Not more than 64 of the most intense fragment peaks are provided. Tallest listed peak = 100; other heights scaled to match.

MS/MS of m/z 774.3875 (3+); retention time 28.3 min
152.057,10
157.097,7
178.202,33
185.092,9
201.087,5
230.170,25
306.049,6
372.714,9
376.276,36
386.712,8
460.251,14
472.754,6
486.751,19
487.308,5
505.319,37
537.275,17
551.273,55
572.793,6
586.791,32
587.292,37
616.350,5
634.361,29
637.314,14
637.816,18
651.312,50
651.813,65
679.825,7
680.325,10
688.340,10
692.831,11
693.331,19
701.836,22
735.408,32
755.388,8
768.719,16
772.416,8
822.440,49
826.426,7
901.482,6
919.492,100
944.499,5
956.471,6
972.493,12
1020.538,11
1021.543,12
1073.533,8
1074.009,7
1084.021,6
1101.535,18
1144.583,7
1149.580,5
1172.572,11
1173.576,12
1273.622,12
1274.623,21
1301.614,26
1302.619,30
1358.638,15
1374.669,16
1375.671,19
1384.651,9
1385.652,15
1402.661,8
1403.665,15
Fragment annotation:
919.492: y6
651.813: b9^2 isotope
551.273: b7^2
651.312: b9^2
822.440: y5
505.319: y2
587.292: b8^2 isotope
376.276: y1
735.408: y4
586.791: b8^2
1302.619: b9 isotope
634.361: y3
1301.614: b9
230.170: whole tag
701.836: b10^2
1375.671: a10 isotope
486.751: b6^2
1101.535: b7
768.719: p-NH3^3
1374.669: a10
460.251: y6^2
1273.622: a9
1021.543: y7 isotope
972.493: b6
1173.576: b8 isotope
692.831: b10-H2O^2
1172.572: b8
1020.538: y7
185.092: int PS
1384.651: b10-H2O
755.388: b4-NH3
1402.661: b10
772.416: b4
386.712: b4^2
826.426: b5-NH3
157.097: int PS-CO
1144.583: a8
901.482: y6-H2O
201.087: int EA
616.350: y3-H2O
487.308: y2-H2O
1149.580: y8
944.499: a6
ID: (tmt)-REQEAEEAETPSTEEK(tmt)
Reliability: high, 99%
PTMs: a TMT 6/10/11-plex tag on the N-terminus and a TMT 6/10/11-plex tag on K16 | Calculated mass: 2320.1436 Da | Error: -1.3 ppm | Matched intensity: 78% | Bonds covered: 11 of 15 | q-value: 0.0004 | Protein match: m7GpppX diphosphatase (Dcps, Q9DAR7) | Location: 12-27 | Organism: Mus musculus | Measured neutral mass: 2320.141 Da

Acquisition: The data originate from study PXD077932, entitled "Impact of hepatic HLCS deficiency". The analysed material came from Mus musculus. Sample details: run type: fraction series; material: liver; genotype: Hlcs floxed; time: 24 h fasted; tmt mix: eGFP-injected control and iCre-injected Hlcs liver knockout; fraction: 19. The protein sample was treated with trypsin for digestion. Instrument: Orbitrap Fusion Lumos (fragmentation by HCD).